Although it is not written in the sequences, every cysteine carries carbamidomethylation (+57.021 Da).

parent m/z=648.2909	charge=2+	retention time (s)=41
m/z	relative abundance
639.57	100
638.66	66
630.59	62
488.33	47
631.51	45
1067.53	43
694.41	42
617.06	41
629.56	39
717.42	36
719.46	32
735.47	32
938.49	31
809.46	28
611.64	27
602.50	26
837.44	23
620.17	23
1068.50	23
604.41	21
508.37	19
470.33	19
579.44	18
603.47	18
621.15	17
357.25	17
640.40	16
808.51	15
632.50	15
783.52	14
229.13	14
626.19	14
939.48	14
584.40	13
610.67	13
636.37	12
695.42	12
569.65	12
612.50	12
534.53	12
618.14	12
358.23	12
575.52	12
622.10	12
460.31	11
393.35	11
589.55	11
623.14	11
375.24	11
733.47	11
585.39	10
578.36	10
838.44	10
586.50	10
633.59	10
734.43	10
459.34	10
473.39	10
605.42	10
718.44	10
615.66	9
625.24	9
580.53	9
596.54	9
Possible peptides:
- VEETE[Methyl]DADAFR - 0.90
Modified residues: methylation on E5 | Calculated monoisotopic mass: 1294.5677 Da | Precursor mass error: -0.4 ppm | Matched intensity: 37% | Backbone bonds with an ion: 7 of 10 | Residues the ladder does not order: V1-E2, A9-R11
Explained peaks:
  229.13 b(2)
  358.23 b(3)
  393.35 y(3)
  459.34 b(4)
  508.37 y(4)
  534.53 y(9)++
  579.44 y(5)
  580.53 y(5) iso1
  584.40 b(5)-H2O
  602.50 b(5)
  639.57 parent-H2O++
  694.41 y(6)
  695.42 y(6) iso1
  717.42 b(6)
  718.44 b(6) iso1
  837.44 y(7)
  838.44 y(7) iso1
  938.49 y(8)
  939.48 y(8) iso1
  1067.53 y(9)
  1068.50 y(9) iso1

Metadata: Proteins were cut into peptides with trypsin. The instrument used was LTQ Orbitrap Velos. Fragment m/z values are accurate only to about 0.5.